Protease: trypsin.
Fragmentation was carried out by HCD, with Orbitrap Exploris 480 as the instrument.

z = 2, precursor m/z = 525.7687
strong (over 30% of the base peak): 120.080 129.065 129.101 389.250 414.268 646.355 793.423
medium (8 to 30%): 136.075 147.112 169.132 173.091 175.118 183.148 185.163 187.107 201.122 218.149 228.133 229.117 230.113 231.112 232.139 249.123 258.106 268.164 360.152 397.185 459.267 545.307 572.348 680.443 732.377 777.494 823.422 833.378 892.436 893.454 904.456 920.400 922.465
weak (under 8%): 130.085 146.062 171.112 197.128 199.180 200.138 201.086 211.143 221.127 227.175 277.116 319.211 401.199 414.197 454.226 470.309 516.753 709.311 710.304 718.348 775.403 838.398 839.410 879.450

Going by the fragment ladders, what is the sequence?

Neutral precursor mass: 1049.523 Da, from m/z 525.7687 at charge 2+.

Reading the y ions from the C-terminus, with water plus a proton (19.018) as the start:
y1 147.112: +128.094 = K
y2 218.149: +71.037 = A
y4 414.268: +196.119 = a gap that fits P + V (order open)
y5 545.307: +131.039 = M
y6 646.355: +101.048 = T
y7 793.423: +147.068 = F
y8 922.465: +129.042 = E
Going from the last y ion to the whole peptide (MH+): 128.07 = a gap that fits Q, or A + G (order open)

b series, N-terminal residue first, counted from a proton (1.007):
b? 129.065: +128.058 = a gap that fits Q, or A + G (order open)
b? 258.106: +129.041 = E
b? 833.378: +575.272 = residues left unassigned
Last b ion to whole peptide (MH+, less water): 199.14 = a gap that fits A + K (order open)

Result: <gap 128.058>EFTM<gap 196.119>AK, incomplete where a mass is shown.

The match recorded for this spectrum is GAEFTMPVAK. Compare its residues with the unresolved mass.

The gap of 128.058 is GA, calculated 128.059.
The gap of 196.119 is PV, calculated 196.121.
Whole peptide: calculated 1049.522 Da, measured 1049.523.

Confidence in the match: near certain, 99%
Labelled peaks: 120.08 [imm. F] | 129.07 [b2] | 129.10 [y1-H2O] | 130.09 [y1-NH3] | 147.11 [y1] | 169.13 [PV-CO internal] | 171.11 [VA internal] | 173.09 [AE-CO internal] | 197.13 [PV internal] | 200.14 [y2-H2O] | 201.09 [AE internal] | 201.12 [y2-NH3] | 218.15 [y2] | 221.13 [FT-CO internal] | 230.11 [a3] | 231.11 [FT-H2O internal] | 249.12 [FT internal] | 258.11 [b3] | 268.16 [PVA internal] | 277.12 [EF internal] | 414.27 [y4] | 545.31 [y5] | 646.36 [y6] | 793.42 [y7] | 833.38 [b8] | 904.46 [y8-H2O] | 922.47 [y8]
Probably mixed in: GDFC[+57.0215]IQVGR, 2+, precursor 526.25. Ions: 175.12 [y1] | 232.14 [y2] | 459.27 [y4] | 572.35 [y5] | 732.38 [y6] | 879.45 [y7]